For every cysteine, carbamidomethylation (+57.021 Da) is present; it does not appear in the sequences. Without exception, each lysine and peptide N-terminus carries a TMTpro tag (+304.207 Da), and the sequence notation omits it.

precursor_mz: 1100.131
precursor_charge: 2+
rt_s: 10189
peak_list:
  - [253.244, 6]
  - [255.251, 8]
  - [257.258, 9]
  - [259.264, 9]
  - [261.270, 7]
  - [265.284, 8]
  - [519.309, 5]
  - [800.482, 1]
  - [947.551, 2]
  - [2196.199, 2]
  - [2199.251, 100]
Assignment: VDPALFPPVPLFSGVPSR
Match confidence: toss-up
Peaks accounted for: [(2199.251, "parent"), (519.309, "b2"), (947.551, "b6"), (800.482, "b5")]

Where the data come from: Organism: Cricetulus griseus. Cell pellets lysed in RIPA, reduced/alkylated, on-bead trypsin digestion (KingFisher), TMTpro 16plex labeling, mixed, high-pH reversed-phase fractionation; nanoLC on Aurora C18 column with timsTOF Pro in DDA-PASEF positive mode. Sample details: run type: fraction series; strain: CHO-K1 GS; material: cells; extract: tryptic peptides, high pH reversed-phase fraction; fraction: fraction 4. The digest was prepared with trypsin. These spectra were measured on timsTOF Pro.